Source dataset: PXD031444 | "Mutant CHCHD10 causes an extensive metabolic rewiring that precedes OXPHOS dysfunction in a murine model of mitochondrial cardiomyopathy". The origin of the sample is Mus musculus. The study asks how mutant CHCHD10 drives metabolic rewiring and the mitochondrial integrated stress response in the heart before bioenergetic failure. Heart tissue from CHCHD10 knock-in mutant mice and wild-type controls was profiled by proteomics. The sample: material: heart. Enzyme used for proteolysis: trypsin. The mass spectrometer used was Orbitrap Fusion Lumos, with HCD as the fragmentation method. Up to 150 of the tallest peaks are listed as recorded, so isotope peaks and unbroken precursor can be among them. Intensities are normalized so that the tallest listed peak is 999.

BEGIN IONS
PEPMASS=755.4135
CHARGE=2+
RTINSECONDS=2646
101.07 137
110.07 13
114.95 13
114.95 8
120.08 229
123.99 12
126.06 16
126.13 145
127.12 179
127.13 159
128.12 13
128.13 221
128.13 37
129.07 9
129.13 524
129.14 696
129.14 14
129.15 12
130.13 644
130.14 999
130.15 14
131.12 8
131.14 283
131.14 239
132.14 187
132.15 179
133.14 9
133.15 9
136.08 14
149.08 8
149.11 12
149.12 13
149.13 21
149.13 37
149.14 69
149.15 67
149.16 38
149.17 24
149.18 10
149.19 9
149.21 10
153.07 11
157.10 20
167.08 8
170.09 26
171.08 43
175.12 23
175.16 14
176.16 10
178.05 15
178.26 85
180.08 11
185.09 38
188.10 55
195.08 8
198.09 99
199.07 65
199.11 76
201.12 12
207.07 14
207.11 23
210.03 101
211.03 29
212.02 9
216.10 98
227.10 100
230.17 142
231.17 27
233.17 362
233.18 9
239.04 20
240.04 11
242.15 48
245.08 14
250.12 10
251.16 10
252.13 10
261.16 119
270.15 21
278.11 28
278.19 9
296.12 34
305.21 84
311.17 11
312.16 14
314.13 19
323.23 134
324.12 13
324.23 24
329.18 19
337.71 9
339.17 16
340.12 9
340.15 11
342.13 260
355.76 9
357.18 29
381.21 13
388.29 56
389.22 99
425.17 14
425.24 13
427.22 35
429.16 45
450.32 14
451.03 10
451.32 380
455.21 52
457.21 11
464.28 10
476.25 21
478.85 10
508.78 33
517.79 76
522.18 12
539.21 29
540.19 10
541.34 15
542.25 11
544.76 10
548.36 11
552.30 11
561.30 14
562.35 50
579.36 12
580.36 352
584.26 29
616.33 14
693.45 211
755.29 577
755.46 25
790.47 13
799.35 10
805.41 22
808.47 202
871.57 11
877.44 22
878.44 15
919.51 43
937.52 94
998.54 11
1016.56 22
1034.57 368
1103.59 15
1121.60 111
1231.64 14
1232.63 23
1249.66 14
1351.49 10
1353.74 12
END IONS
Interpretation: FIQSPEDLEK[+304.2071], very high, 99%
Calculated mass: 1508.8047 Da | Precursor mass error: +5.1 ppm | Backbone bonds with an ion: 8 of 9 | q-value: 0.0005 | Stretches of unproven order: F1-I2
Peak assignments: 101.07 [Q immonium] | 120.08 [F immonium] | 126.13 [reporter ion] | 127.12 [reporter ion] | 127.13 [reporter ion] | 128.12 [reporter ion] | 128.13 [reporter ion] | 128.13 [reporter ion] | 129.13 [reporter ion] | 129.14 [reporter ion] | 129.14 [reporter ion] | 129.15 [reporter ion] | 130.13 [reporter ion] | 130.14 [reporter ion] | 130.15 [reporter ion] | 131.14 [reporter ion] | 131.14 [reporter ion] | 132.14 [reporter ion] | 132.15 [reporter ion] | 133.14 [reporter ion] | 133.15 [reporter ion] | 157.10 [internal SP-CO] | 167.08 [internal SP-H2O] | 185.09 [internal SP] | 188.10 [internal QS-CO] | 198.09 [internal QS-H2O] | 199.11 [internal PE-CO] | 216.10 [internal QS] | 227.10 [internal PE] | 233.17 [a2] | 242.15 [internal IQ] | 245.08 [internal ED] | 261.16 [b2] | 296.12 [internal SPE-H2O] | 305.21 [tag ion] | 311.17 [internal IQS-H2O] | 314.13 [internal SPE] | 324.12 [internal PED-H2O] | 329.18 [internal IQS] | 342.13 [internal PED] | 389.22 [b3] | 429.16 [internal SPED] | 451.32 [y1] | 455.21 [internal PEDL] | 476.25 [b4] | 508.78 [y6-H2O^2+] | 517.79 [y6^2+] | 552.30 [y7-H2O^2+] | 561.30 [y7^2+] | 562.35 [y2-H2O] | 580.36 [y2] | 584.26 [internal PEDLE] | 616.33 [y8-H2O^2+] | 693.45 [y3] | 790.47 [y4-H2O] | 808.47 [y4] | 919.51 [y5-H2O] | 937.52 [y5] | 1016.56 [y6-H2O] | 1034.57 [y6] | 1103.59 [y7-H2O] | 1121.60 [y7] | 1231.64 [y8-H2O] | 1232.63 [y8-NH3] | 1249.66 [y8]